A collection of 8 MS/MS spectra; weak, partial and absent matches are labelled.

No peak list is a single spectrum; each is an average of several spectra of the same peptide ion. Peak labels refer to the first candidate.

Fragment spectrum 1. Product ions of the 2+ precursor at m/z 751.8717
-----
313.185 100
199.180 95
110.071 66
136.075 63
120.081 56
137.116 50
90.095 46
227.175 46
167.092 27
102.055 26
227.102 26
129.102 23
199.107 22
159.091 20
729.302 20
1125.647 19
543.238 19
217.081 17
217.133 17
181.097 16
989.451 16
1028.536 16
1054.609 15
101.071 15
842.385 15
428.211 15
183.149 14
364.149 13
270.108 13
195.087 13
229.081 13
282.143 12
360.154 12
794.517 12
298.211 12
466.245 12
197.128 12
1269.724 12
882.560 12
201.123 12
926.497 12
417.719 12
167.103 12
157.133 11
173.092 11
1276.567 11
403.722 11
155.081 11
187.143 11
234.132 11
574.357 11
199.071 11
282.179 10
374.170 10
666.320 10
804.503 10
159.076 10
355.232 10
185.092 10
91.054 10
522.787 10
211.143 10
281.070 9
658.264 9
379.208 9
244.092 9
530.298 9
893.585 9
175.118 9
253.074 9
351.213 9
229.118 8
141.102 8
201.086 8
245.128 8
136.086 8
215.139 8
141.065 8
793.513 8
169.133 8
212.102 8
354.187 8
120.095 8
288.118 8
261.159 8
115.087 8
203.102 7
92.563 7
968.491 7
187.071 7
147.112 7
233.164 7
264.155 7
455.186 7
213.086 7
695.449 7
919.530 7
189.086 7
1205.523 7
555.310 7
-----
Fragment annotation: 313.185 -> y2; 428.211 -> y3; 543.238 -> y4; 658.264 -> y5; 729.302 -> y6; 842.385 -> y7; 989.451 -> y8; 1205.523 -> y10; 1276.567 -> y11; 227.175 -> b2; 298.211 -> b3; 199.180 -> a2; 270.108 -> ASE-H2O internal; 288.118 -> ASE internal; 364.149 -> SEF internal; 101.071 -> Q immonium; 102.055 -> E immonium; 120.081 -> F immonium
Match: IIASEFLADDDQR[Label:13C(6)15N(4)]
ID confidence: 0.99
Modifications: a heavy SILAC label on R13
Protein: Aldose 1-epimerase (galM, P0A9C3)

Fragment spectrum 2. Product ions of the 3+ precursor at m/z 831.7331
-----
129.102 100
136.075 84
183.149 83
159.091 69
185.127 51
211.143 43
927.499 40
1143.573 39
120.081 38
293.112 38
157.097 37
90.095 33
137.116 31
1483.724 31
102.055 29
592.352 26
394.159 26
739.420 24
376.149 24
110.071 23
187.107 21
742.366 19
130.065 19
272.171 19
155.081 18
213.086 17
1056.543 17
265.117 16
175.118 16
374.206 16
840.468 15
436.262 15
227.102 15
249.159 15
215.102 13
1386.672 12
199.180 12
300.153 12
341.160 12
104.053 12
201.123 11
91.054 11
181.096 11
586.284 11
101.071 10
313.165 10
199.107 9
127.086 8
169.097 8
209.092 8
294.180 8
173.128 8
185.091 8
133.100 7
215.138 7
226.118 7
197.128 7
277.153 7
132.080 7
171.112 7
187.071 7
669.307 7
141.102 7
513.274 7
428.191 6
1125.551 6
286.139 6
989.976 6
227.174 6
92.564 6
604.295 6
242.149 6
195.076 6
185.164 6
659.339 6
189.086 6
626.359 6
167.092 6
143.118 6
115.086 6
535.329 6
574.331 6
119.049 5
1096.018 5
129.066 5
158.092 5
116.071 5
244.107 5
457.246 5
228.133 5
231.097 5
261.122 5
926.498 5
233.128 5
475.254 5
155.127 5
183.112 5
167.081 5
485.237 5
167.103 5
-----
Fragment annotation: 175.118 -> y1; 157.097 -> b2; 286.139 -> b3; 659.339 -> b6; 158.092 -> y1-NH3; 1096.018 -> y19-NH3 2+; 129.102 -> a2; 341.160 -> PGW internal; 374.206 -> PIY internal; 376.149 -> YET-H2O internal; 394.159 -> YET internal; 428.191 -> PGWS internal; 604.295 -> PIYET internal; 102.055 -> E immonium; 104.053 -> M immonium; 120.081 -> F immonium; 136.075 -> Y immonium; 159.091 -> W immonium
Match: GVEPIYETMPGWSESTFGVK[Label:13C(6)15N(2)]DR
ID confidence: 0.60

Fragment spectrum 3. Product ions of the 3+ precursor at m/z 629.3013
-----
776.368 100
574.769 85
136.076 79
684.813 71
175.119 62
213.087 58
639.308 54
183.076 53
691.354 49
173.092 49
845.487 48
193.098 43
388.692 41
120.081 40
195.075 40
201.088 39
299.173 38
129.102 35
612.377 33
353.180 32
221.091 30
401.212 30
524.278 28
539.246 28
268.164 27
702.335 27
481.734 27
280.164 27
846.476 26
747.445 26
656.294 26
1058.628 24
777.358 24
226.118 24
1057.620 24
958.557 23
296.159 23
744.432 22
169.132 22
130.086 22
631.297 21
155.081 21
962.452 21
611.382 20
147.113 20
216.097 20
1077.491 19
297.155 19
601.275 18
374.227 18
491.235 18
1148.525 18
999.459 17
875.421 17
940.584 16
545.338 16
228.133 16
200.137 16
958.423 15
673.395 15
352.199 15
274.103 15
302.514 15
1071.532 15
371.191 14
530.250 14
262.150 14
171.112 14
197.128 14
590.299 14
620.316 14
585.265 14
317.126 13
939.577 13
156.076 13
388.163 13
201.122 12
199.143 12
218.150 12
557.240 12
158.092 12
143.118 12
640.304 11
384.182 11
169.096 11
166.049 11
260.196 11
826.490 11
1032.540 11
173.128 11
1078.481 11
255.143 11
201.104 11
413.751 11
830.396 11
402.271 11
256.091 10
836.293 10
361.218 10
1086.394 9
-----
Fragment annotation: 175.119 -> y1; 401.212 -> y3; 201.104 -> y3 2+; 530.250 -> y4; 631.297 -> y5; 702.335 -> y6; 830.396 -> y7; 1071.532 -> y10; 317.126 -> b3; 388.163 -> b4; 158.092 -> y1-NH3; 384.182 -> y3-NH3; 776.368 -> y15-H2O 2+
Match: MANAMPQALGAQATEPER
ID confidence: 0.90
Modifications: none
Protein: Pyruvate dehydrogenase [ubiquinone] (poxB, P07003)

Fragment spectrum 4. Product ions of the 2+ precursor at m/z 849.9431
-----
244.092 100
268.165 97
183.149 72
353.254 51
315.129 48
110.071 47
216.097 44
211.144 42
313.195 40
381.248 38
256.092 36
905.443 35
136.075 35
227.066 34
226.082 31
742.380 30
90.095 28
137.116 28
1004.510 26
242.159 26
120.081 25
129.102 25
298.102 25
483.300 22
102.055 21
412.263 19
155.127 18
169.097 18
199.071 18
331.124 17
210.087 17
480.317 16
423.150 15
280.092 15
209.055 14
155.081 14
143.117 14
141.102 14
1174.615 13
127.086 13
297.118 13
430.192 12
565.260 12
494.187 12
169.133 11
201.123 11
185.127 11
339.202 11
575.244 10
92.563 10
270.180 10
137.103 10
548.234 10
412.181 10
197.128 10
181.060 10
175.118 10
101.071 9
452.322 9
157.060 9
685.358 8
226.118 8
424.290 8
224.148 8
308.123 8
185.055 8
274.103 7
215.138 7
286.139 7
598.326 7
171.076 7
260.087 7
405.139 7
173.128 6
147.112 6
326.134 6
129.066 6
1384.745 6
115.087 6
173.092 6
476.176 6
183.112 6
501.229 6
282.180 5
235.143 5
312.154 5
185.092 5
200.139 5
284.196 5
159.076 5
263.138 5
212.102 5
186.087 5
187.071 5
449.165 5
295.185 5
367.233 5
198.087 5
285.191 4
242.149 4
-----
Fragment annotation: 155.127 -> y1; 242.159 -> y2; 313.195 -> y3; 412.263 -> y4; 483.300 -> y5; 598.326 -> y6; 685.358 -> y7; 742.380 -> y8; 905.443 -> y9; 1004.510 -> y10; 1174.615 -> y12; 1384.745 -> y14; 244.092 -> b2; 315.129 -> b3; 412.181 -> b4; 137.116 -> y1-H2O; 224.148 -> y2-H2O; 295.185 -> y3-H2O; 226.082 -> b2-H2O; 227.066 -> b2-NH3; 297.118 -> b3-H2O; 298.102 -> b3-NH3; 565.260 -> b6-NH3; 216.097 -> a2; 242.149 -> AVA internal; 256.092 -> SDA-H2O internal; 260.087 -> GSD internal; 268.165 -> PLG internal; 270.180 -> GIV internal; 274.103 -> SDA internal; 282.180 -> APL internal; 284.196 -> LGI internal; 286.139 -> DAV internal; 308.123 -> YGS internal; 331.124 -> GSDA internal; 339.202 -> APLG internal; 381.248 -> PLGI internal; 423.150 -> YGSD internal; 480.317 -> PLGIV internal; 102.055 -> E immonium; 136.075 -> Y immonium
Match: NEAPLGIVYGSDAVASK[Label:13C(6)15N(2)]
ID confidence: 0.99
Modifications: a heavy SILAC label on K17
Protein: Molybdate-binding protein ModA (modA, P37329)

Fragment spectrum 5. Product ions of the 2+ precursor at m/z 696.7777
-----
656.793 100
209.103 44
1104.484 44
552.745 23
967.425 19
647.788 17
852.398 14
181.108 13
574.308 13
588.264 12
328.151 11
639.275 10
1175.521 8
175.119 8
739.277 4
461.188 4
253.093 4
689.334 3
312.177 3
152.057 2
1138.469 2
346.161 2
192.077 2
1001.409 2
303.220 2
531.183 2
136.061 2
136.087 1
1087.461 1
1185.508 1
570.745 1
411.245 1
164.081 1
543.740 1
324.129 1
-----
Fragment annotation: 175.119 -> y1; 312.177 -> y2; 411.245 -> y3; 574.308 -> y4; 689.334 -> y5; 852.398 -> y6; 967.425 -> y7; 1104.484 -> y8; 552.745 -> y8 2+; 1175.521 -> y9; 588.264 -> y9 2+; 1087.461 -> y8-NH3; 543.740 -> y8-H2O 2+; 647.788 -> p-H3PO4 2+; 181.108 -> AH-CO internal; 209.103 -> AH internal; 253.093 -> HD internal; 324.129 -> AHD internal; 531.183 -> HDYD internal
Match: H[Phospho]AHDYDYVHR
ID confidence: 0.99
Modifications: phosphorylation on H1
Protein: Quinone-dependent D-lactate dehydrogenase (dld, P06149)

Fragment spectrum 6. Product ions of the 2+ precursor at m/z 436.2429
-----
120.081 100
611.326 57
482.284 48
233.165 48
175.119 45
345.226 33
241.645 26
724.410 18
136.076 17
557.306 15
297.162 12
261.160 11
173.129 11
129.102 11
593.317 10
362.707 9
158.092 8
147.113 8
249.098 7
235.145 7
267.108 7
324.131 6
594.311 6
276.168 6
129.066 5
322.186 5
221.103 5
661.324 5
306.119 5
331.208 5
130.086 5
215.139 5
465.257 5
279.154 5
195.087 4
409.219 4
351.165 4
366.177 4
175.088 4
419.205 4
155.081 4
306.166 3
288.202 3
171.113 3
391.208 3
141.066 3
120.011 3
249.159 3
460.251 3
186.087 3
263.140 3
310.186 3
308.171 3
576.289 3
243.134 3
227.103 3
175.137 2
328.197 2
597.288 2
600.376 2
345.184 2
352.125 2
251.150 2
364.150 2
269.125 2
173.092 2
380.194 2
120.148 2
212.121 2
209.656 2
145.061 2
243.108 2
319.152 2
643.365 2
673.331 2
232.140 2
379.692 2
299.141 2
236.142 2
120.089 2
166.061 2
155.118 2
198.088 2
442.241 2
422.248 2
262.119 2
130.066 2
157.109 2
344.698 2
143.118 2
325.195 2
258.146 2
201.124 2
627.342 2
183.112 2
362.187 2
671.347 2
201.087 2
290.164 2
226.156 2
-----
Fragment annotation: 175.119 -> y1; 288.202 -> y2; 345.226 -> y3; 482.284 -> y4; 241.645 -> y4 2+; 611.326 -> y5; 306.166 -> y5 2+; 724.410 -> y6; 362.707 -> y6 2+; 261.160 -> b2; 157.109 -> y1-H2O; 158.092 -> y1-NH3; 328.197 -> y3-NH3; 465.257 -> y4-NH3; 593.317 -> y5-H2O; 297.162 -> y5-H2O 2+; 233.165 -> a2; 143.118 -> GI-CO internal; 171.113 -> GI internal; 195.087 -> HG internal; 215.139 -> LE-CO internal; 243.134 -> LE internal; 249.098 -> EH-H2O internal; 267.108 -> EH internal; 306.119 -> EHG-H2O internal; 308.171 -> HGI internal; 324.131 -> EHG internal; 362.187 -> LEH-H2O internal; 380.194 -> LEH internal; 120.081 -> F immonium; 594.311 -> y5-H2O iso1
Match: FLEHGIR
ID confidence: 0.99
Modifications: none
Protein: Adenosine deaminase (add, P22333)

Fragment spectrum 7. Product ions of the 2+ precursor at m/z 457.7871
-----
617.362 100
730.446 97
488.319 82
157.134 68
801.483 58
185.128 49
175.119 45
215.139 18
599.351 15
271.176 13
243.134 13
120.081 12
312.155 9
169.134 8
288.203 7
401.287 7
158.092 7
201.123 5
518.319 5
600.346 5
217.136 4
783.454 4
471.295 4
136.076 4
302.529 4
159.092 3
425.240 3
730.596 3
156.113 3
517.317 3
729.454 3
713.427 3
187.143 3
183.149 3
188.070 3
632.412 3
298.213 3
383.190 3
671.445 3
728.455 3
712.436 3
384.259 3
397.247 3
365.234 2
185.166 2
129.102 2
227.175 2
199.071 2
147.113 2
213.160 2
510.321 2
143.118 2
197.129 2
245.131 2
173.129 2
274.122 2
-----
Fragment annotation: 175.119 -> y1; 288.203 -> y2; 401.287 -> y3; 488.319 -> y4; 617.362 -> y5; 730.446 -> y6; 801.483 -> y7; 185.128 -> b2; 298.213 -> b3; 158.092 -> y1-NH3; 271.176 -> y2-NH3; 384.259 -> y3-NH3; 471.295 -> y4-NH3; 599.351 -> y5-H2O; 712.436 -> y6-H2O; 713.427 -> y6-NH3; 157.134 -> a2; 173.129 -> SL-CO internal; 201.123 -> SL internal; 215.139 -> IE-CO internal; 227.175 -> LL internal; 243.134 -> IE internal; 600.346 -> y5-H2O iso1
Match: LAIESLLR
ID confidence: 0.99
Modifications: none

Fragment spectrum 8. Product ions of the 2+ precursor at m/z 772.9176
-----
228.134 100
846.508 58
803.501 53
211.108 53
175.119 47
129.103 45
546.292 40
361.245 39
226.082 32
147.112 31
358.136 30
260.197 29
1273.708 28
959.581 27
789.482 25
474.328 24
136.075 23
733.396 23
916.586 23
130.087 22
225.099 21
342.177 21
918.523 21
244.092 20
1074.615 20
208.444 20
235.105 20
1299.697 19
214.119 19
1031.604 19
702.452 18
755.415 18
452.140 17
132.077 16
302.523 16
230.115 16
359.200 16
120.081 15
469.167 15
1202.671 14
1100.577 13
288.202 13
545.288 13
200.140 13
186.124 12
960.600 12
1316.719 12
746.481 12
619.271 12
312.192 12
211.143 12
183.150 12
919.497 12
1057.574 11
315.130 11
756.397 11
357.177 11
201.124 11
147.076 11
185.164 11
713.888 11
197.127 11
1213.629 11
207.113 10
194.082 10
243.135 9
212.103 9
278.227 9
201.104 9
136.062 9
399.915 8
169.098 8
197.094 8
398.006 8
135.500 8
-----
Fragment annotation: 147.112 -> y1; 260.197 -> y2; 361.245 -> y3; 474.328 -> y4; 746.481 -> y7; 803.501 -> y8; 916.586 -> y9; 228.134 -> b2; 342.177 -> b3; 129.103 -> y1-H2O; 130.087 -> y1-NH3; 1057.574 -> y10-H2O; 1299.697 -> y12-H2O; 211.108 -> b2-NH3; 200.140 -> a2
Match: VQNQD[Carboxy]LGSGKLTLK
ID confidence: 0.99
Modifications: carboxylation on D5
Protein: Protein YdgA (ydgA, P77804)

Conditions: This sample is of Escherichia coli origin. Method used for fragmentation: HCD.